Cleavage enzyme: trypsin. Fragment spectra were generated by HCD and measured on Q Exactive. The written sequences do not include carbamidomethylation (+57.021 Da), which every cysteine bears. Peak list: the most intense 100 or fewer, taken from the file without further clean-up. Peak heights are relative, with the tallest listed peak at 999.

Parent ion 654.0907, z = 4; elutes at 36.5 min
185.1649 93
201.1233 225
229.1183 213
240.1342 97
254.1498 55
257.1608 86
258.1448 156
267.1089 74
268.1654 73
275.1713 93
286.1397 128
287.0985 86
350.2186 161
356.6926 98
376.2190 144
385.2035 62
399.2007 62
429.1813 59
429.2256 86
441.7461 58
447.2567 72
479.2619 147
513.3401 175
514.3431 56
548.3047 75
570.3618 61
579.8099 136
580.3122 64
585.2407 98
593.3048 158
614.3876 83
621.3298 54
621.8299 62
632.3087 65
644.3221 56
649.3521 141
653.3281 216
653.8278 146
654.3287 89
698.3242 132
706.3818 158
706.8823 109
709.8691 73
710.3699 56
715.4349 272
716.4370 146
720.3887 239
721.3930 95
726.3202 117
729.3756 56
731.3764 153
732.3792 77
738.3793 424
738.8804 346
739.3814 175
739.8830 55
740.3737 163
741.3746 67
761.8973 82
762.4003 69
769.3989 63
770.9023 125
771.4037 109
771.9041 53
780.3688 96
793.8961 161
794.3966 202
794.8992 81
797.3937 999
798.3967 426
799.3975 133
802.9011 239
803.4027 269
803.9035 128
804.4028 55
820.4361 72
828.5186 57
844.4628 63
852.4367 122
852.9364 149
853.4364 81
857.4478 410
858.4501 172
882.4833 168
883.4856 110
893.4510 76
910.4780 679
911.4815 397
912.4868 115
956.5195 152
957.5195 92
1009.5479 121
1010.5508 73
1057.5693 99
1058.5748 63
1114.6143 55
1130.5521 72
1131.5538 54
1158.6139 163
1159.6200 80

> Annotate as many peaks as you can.
185.1649	a(2)
201.1233	internal TV
229.1183	internal VE
240.1342	b(4)++
257.1608	y(2)-H2O
258.1448	y(2)-NH3
267.1089	internal HE
275.1713	y(2)
286.1397	internal VEG
350.2186	b(3)
376.2190	y(3)
399.2007	b(7)++
429.2256	y(8)++
447.2567	y(4)
479.2619	b(4)
548.3047	y(5)
579.8099	y(11)++
580.3122	y(11)++ iso1
593.3048	b(5)
644.3221	y(12)-H2O++
649.3521	y(6)
706.3818	y(14)-CH4SO++
706.8823	y(14)-CH4SO++ iso1
709.8691	y(13)++
710.3699	y(13)++ iso1
720.3887	y(7)
721.3930	y(7) iso1
729.3756	y(14)-H2O++
738.3793	y(14)++
738.8804	y(14)++ iso1
739.3814	y(14)++ iso2
739.8830	y(14)++ iso3
740.3737	b(6)
741.3746	b(6) iso1
769.3989	a(7)
770.9023	y(15)-CH4SO++
771.4037	y(15)-CH4SO++ iso1
771.9041	y(15)-CH4SO++ iso2
780.3688	b(7)-NH3
793.8961	y(15)-H2O++
794.3966	y(15)-H2O++ iso1
794.8992	y(15)-H2O++ iso2
797.3937	b(7)
798.3967	b(7) iso1
799.3975	b(7) iso2
802.9011	y(15)++
803.4027	y(15)++ iso1
803.9035	y(15)++ iso2
804.4028	y(15)++ iso3
820.4361	y(16)-CH4SO++
852.4367	y(16)++
852.9364	y(16)++ iso1
853.4364	y(16)++ iso2
857.4478	y(8)
858.4501	y(8) iso1
882.4833	a(8)
883.4856	a(8) iso1
893.4510	b(8)-NH3
910.4780	b(8)
911.4815	b(8) iso1
912.4868	b(8) iso2
956.5195	y(9)
957.5195	y(9) iso1
1009.5479	b(9)
1010.5508	b(9) iso1
1057.5693	y(10)
1058.5748	y(10) iso1
1158.6139	y(11)
1159.6200	y(11) iso1

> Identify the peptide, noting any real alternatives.
  VIHENFGIVEGLM[Oxidation]TTVHATTATQK, very strong, 99%